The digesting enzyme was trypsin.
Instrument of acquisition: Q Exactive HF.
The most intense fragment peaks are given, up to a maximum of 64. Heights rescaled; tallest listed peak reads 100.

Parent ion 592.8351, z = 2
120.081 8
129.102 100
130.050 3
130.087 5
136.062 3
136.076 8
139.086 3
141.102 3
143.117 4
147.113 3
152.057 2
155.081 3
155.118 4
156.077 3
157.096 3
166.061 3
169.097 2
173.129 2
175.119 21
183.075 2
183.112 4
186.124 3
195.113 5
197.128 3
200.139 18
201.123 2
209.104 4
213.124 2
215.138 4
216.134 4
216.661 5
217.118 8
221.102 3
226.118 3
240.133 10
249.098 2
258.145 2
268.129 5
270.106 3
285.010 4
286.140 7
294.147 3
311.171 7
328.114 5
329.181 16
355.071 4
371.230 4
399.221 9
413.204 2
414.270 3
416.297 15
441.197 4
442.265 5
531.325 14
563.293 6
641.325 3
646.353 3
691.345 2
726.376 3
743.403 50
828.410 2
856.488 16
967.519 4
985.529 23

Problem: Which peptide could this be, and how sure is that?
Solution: AKELPDDLKR - confident

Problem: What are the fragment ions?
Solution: 175.119 [y1] | 416.297 [y3] | 531.325 [y4] | 646.353 [y5] | 743.403 [y6] | 856.488 [y7] | 985.529 [y8] | 200.139 [b2] | 329.181 [b3] | 442.265 [b4] | 726.376 [y6-NH3] | 967.519 [y8-H2O] | 183.112 [b2-NH3] | 311.171 [b3-H2O] | 414.270 [a4] | 240.133 [int KE-H2O] | 258.145 [int KE] | 328.114 [int PDD] | 371.230 [int KEL] | 441.197 [int LPDD]

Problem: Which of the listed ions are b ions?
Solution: b2, b3 and b4.

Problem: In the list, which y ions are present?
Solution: y1, y3, y4, y5, y6, y7 and y8.

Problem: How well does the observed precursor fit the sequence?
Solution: Since the calculated m/z is 592.8353, the error works out to -0.4 ppm.

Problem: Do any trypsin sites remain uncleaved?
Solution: Cleavage did not occur after K2 and K9; the total is 2.